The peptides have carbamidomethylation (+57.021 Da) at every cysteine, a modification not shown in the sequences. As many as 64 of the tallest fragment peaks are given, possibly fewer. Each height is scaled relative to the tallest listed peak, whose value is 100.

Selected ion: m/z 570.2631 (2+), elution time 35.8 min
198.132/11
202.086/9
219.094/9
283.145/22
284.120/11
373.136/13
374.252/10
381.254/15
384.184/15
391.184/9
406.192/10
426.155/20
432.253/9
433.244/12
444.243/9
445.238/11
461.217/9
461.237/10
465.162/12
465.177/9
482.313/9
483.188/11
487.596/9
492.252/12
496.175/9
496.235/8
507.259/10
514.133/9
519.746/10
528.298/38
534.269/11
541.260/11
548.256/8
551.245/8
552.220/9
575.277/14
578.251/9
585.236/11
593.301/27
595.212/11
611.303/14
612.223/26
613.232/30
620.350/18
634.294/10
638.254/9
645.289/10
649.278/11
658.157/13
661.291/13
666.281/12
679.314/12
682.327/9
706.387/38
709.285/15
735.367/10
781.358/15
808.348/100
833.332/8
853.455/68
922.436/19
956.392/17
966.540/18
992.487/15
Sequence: YFDGEPVIAE
Confidence in the match: near certain
Elemental formula: C53H74N10O18; Intensity explained: 25%; Backbone bonds with an ion: 6 of 9; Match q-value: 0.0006; From protein: Small ribosomal subunit protein uS8 (rpsH, B8H4E8); Position in protein: 67-76; Taxon: Caulobacter vibrioides; Observed mass: 1138.512 Da; Stretches of unproven order: Y1-G4
Labelled peaks: 219.094: y2+ | 283.145: a2+ | 465.177: b4-H2O+ | 483.188: b4+ | 528.298: y5+ | 612.223: b5+ | 709.285: b6+ | 808.348: b7+ | 992.487: b9+

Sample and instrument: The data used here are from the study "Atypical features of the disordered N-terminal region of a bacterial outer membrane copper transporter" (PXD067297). Source organism: Caulobacter vibrioides NA1000. Experimental condition: strain: NA1000; medium: PYE. Digestion of the proteins employed trypsin. Measured on timsTOF Pro.